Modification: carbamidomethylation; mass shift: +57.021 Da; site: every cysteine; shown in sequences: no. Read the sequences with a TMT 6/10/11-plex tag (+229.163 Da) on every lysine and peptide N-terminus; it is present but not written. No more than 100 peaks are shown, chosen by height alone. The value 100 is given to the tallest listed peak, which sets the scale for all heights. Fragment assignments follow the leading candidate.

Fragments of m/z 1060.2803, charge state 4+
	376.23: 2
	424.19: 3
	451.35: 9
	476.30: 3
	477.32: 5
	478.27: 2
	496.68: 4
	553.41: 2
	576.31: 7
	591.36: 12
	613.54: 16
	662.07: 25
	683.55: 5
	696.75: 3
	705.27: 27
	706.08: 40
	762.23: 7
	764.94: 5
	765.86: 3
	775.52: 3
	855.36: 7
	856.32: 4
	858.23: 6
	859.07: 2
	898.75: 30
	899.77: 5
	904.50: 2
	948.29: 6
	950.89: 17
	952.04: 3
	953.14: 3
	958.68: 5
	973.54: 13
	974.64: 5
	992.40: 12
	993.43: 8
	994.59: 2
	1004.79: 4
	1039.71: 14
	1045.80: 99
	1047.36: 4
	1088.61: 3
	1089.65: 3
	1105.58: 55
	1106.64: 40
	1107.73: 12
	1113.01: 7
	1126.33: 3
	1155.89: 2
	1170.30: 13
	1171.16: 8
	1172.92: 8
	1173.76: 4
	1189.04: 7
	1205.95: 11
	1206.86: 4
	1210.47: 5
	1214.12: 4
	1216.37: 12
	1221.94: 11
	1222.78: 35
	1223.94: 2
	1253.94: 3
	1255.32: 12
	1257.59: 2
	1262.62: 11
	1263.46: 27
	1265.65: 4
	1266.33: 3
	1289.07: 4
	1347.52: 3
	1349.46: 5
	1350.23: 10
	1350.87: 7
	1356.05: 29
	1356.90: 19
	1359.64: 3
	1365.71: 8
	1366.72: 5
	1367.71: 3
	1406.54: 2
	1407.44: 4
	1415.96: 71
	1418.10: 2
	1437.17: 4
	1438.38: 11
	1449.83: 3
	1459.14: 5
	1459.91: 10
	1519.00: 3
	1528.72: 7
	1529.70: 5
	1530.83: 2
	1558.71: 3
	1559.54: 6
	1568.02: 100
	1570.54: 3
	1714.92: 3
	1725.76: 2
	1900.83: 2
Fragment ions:
376.23	y1 +K
477.32	y2 +T
576.31	y3 +V
973.54	y7
1088.61	y8 +D
613.54	y9++ +H
662.07	y10++ +P
705.27	y11++ +S
898.75	y14++ +SWL
1004.79	y16++ +LV
1170.30	y19++ +DTD
1205.95	y20++ +A
1262.62	y21++ +N
1356.05	y22++ +W
1437.17	y23++ +Y
1519.00	y24++ +Y
1255.32	y31+++
476.30	b2 +VF
591.36	b3 +D
775.52	b5 +PS
992.40	b7 +CG
1105.58	b8 +L
1365.71	b10 +PY
1528.72	b11 +Y
1714.92	b12 +W
1221.94	b19++
1265.65	b20++ +S
974.64	y7 isotope
993.43	b7 isotope
1089.65	y8 isotope
1106.64	b8 isotope
1366.72	b10 isotope
1529.70	b11 isotope
Assignment: VFDPSCGLPYYWNADTDLVSWLSPHDPNSVVTK
Probability: 99%
Modifications: only the fixed ones; Theoretical neutral mass: 4237.0872 Da; Error: +1.1 ppm; Bond coverage: 22 of 32; Protein's organism: Homo sapiens

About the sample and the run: Sample origin: Homo sapiens. The study evaluates how the choice of heating temperatures affects the sensitivity of the proteome integral solubility alteration (PISA) thermal shift assay. Human cell line lysate was treated with a ligand (here 10 mM NAD) or control, heated at selected temperatures (52 and 54 °C), and the soluble fractions were compared by TMT-based quantitative proteomics. Sample details: material: cell line lysate. Proteins were cut into peptides with trypsin. Fragmentation was carried out by CID, with Orbitrap Fusion as the instrument. Fragment masses are of low resolution, good to about 0.5 m/z.